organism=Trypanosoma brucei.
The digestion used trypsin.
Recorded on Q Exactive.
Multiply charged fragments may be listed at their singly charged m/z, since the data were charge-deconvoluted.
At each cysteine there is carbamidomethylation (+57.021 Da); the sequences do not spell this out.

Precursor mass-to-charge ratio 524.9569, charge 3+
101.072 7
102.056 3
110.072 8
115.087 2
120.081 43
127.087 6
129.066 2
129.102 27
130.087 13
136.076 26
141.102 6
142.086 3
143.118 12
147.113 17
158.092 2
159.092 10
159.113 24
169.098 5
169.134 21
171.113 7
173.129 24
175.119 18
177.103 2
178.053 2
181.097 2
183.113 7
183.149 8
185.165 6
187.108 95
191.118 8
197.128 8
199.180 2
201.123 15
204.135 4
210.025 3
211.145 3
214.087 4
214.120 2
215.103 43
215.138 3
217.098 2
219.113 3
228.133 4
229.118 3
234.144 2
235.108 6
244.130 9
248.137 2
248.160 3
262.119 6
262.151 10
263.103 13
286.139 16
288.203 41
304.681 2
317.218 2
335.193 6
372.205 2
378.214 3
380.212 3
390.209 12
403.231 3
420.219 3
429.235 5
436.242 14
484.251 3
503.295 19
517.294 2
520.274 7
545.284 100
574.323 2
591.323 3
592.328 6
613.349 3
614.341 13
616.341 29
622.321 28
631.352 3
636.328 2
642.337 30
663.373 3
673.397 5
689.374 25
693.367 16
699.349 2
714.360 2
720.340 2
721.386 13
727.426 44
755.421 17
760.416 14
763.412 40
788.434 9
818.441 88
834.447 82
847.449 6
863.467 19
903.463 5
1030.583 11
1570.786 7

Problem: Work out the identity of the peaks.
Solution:
immonium F	120.081
y(1)-H2O	129.102
y(1)-NH3	130.087
y(1)	147.113
y(3)-H2O^2+	159.092
y(2)	248.160
y(3)	335.193
b(7)^2+	378.214
y(4)	436.242
b(5)	545.284
a(6)	614.341
y(5)	622.321
b(6)	642.337
y(6)	721.386
a(7)	727.426
b(7)	755.421
y(7)	818.441

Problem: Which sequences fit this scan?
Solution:
1. SRFPGPIPVWTSTK (confident, 98%)